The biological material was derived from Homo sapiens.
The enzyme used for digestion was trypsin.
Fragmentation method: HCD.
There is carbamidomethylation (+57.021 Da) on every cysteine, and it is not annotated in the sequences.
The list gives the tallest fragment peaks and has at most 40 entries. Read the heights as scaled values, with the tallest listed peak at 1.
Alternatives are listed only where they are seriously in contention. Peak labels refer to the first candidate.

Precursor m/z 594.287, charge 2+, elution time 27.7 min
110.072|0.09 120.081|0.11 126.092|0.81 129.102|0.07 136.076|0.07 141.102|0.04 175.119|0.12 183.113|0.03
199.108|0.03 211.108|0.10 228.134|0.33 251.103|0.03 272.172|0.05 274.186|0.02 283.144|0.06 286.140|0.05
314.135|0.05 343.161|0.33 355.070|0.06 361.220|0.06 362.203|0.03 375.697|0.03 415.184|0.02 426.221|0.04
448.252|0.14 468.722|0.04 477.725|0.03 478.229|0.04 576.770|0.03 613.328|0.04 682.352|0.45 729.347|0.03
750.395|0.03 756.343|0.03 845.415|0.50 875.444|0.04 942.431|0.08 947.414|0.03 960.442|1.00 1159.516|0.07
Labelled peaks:
175.119 y(1) +R
274.186 y(2) +V
361.220 y(3) +S
448.252 y(4) +S
682.352 y(6) +SF
845.415 y(7) +Y
960.442 y(8) +D
228.134 b(2) +(ac)-GK
343.161 b(3) +D
942.431 y(8)-H2O
211.108 b(2)-NH3
251.103 int YS
120.081 F immonium
136.076 Y immonium
Ranked matches:
- (ac)-GKDYSFSSVR - confident, 98%
Elemental formula: C52H78N14O18 | Monoisotopic mass: 1186.5619 Da | Share of listed intensity explained: 64% | Bond coverage: 7 of 9 | Organism: Homo sapiens | Residues whose order the peaks leave open: G1-K2, S5-F6